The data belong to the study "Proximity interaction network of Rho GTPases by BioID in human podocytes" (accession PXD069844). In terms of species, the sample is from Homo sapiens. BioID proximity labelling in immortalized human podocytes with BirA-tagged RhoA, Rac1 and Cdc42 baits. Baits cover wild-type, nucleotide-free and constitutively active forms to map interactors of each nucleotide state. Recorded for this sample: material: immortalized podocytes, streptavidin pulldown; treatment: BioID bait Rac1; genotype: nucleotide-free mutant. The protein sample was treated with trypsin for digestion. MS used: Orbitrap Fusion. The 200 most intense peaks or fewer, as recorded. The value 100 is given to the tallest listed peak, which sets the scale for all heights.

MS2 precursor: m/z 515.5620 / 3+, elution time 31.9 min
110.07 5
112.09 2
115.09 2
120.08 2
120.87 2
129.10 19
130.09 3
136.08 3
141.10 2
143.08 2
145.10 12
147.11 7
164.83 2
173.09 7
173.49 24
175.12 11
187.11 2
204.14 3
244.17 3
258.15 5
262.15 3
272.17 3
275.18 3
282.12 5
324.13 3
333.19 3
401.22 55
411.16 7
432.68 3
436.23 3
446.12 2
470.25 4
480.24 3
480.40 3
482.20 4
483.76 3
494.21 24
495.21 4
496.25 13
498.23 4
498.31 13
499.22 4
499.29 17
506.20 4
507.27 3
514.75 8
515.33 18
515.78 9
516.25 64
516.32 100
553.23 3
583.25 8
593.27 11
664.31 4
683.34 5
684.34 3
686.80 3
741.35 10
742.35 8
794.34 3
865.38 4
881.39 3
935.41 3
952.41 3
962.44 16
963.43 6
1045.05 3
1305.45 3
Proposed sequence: TASGHEPGGSAVC(+58.01)ASR
Match probability: 0.99
Alternative assignments: none
Mods: carboxymethylation on C13; Theoretical neutral mass: 1543.6685 Da; Precursor error: -2.8 ppm; Intensity explained: 24%; Backbone bonds with an ion: 10 of 15; Taxon: Homo sapiens; Order not shown by the fragments: T1-A2, S3-E6
Peak annotations:
494.21: y4
962.44: y10
145.10: a2
175.12: y1
593.27: y5
583.25: b6
173.09: b2
411.16: internal SGHE
282.12: internal SGH
110.07: imm H
258.15: internal SAV
664.31: y6
495.21: y4 M+1
865.38: y9
324.13: internal GHE
262.15: y2
881.39: b10
952.41: b11
686.80: y14++
333.19: y3
794.34: b9
112.09: imm R-NH3